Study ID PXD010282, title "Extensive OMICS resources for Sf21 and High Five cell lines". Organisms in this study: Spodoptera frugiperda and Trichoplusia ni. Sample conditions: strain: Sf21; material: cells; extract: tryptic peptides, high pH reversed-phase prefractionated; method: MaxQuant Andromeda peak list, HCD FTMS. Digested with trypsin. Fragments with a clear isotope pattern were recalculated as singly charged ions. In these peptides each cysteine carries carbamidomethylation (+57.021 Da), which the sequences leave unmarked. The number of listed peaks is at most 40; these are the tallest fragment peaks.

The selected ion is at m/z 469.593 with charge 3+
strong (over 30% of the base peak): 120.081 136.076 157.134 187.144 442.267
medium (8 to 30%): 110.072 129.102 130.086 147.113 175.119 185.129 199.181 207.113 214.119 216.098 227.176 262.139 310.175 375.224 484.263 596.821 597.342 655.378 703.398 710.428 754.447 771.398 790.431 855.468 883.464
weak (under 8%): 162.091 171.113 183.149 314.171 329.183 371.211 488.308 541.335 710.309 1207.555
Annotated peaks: 147.113 y1 +K, 310.175 y2 +Y, 596.821 y11²⁺, 771.398 b7, 129.102 y1-H2O, 130.086 y1-NH3, 187.144 a2, 214.119 int(GVG), 136.076 immonium Y
Suggested sequence: TIVREDGVGGLYK
Match probability: 90%
Alternative assignments: none
Chemical formula: C62H103N17O20
Backbone bonds with an ion: 4 of 12
From protein: Citrate transport protein (LOC118274561, A0A2H1V868)
Protein positions: 177-189
Protein's organism: Spodoptera frugiperda
Order not fixed by the main ion series: T1-I2, V3-G7, V8-L11